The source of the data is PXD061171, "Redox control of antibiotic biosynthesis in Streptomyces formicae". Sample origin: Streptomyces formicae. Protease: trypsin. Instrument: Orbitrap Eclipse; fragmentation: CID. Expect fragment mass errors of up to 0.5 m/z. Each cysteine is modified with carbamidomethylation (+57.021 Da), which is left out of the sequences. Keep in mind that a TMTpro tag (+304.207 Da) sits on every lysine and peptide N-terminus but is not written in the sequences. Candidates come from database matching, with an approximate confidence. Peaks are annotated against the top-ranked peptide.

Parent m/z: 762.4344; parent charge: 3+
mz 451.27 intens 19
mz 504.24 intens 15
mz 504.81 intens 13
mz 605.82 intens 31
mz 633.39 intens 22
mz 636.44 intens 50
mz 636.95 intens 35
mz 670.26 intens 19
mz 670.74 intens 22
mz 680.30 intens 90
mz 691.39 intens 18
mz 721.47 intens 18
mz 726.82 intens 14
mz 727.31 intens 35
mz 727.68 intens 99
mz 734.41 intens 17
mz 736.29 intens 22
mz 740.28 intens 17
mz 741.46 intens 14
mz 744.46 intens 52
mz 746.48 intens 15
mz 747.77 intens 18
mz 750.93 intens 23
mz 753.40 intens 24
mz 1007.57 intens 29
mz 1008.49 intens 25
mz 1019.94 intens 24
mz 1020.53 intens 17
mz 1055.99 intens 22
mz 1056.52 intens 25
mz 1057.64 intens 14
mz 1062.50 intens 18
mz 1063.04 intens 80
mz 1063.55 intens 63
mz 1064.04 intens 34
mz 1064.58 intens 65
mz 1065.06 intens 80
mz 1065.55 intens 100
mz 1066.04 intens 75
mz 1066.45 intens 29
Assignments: 636.44 (y(5)-H2O), 605.82 (y(12)++), 1056.52 (b(19)++), 670.74 (y(13)++), 633.39 (b(4)), 746.48 (b(5))
Top hit: ASAVLAEENGGGLTGLPLRR (prob. 0.90)
Theoretical neutral mass: 2284.2824 Da
Bonds covered: 5 of 19
Protein match: Molybdopterin-guanine dinucleotide biosynthesis protein MobA (KY5_4123, A0A291QBQ7)
Taxon: Streptomyces formicae
Observed mass: 2284.281 Da